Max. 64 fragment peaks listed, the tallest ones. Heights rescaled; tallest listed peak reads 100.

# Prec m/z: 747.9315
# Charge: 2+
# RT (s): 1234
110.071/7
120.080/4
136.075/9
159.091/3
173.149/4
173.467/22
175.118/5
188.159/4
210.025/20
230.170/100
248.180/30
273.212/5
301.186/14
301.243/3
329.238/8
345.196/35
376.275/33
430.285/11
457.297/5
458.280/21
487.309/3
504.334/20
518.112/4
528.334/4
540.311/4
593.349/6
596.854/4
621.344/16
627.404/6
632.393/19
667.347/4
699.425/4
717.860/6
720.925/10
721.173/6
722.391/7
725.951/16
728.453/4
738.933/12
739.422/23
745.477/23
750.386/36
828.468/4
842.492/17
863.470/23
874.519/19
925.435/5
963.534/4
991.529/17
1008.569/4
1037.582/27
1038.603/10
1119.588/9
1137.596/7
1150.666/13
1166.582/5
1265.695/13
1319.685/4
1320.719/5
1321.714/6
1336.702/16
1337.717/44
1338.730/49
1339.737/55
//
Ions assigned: y1 at 376.275 | y2 at 504.334 | y3 at 632.393 | y4 at 745.477 | y5 at 874.519 | y6 at 1037.582 | y7 at 1150.666 | b1 at 345.196 | b2 at 458.280 | b3 at 621.344 | b4 at 750.386 | b5 at 863.470 | b6 at 991.529 | b7 at 1119.588 | y2-NH3 at 487.309 | y4-NH3 at 728.453 | a2 at 430.285 | a3 at 593.349 | a4 at 722.391 | a6 at 963.534 | prec-H2O 2+ at 738.933 | prec-NH3 2+ at 739.422 | imm. Y at 136.075 | cleaved tag at 230.170
Proposed sequence: (tmt)-DIYELQQK(tmt) (almost certain)
Monoisotopic mass: 1493.8495 Da
Precursor error: -0.7 ppm
Explained intensity: 52%
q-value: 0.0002
Protein: Protein MLP1 homolog (MLP1, G0SA56)
Location: 566-573
Protein's organism: Chaetomium thermophilum
Precursor neutral mass: 1493.848 Da

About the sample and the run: The sample was taken from Thermochaetoides thermophila. Sample details: strain: CGMCC 3.17990; material: mycelium; medium: CCM medium; time: 3 days growth; temperature: 30, 50 and 55 °C mixed in one TMT set; fraction: 15. Peptides were produced with trypsin as the protease. Precursors were fragmented using HCD; instrument: Q Exactive Plus.